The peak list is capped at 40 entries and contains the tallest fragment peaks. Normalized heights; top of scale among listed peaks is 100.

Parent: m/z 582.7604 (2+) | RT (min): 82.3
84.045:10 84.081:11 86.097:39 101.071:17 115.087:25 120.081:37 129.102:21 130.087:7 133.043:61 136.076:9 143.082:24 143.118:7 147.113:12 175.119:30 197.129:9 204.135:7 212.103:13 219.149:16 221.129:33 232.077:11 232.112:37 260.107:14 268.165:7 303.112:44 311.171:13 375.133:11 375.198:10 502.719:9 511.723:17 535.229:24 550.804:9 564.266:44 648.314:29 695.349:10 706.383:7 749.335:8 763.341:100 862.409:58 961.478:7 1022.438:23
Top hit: AAC[Carbamidomethyl]VDLC[Carbamidomethyl]AER (very high, 99%)
PTMs: carbamidomethylation on C3 and carbamidomethylation on C7
Chemical formula: C45H77N15O17S2
Cleavages seen: 7 of 9
Precursor neutral mass: 1163.506 Da
Residues the ladder does not order: A8-E9
Fragment annotation: 84.05 [Imm-E-H2O], 86.10 [Imm-L/I], 115.09 [a2], 133.04 [Imm-C(cam)], 143.08 [b2], 175.12 [y1], 232.08 [int AC[Carbamidomethyl]], 232.11 [int C[Carbamidomethyl]V-CO], 260.11 [int C[Carbamidomethyl]V], 303.11 [b3], 375.13 [int C[Carbamidomethyl]VD], 375.20 [y3], 502.72 [y8-H2O²⁺], 511.72 [y8²⁺], 535.23 [y4], 648.31 [y5], 763.34 [y6], 862.41 [y7], 1022.44 [y8]

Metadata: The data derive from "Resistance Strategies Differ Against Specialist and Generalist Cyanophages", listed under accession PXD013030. Conditions of this sample: organism: Synechococcus; treatment: cyanophage infection. For digestion, trypsin was used. Mass spectrometer: Q Exactive. Fragmentation method: HCD.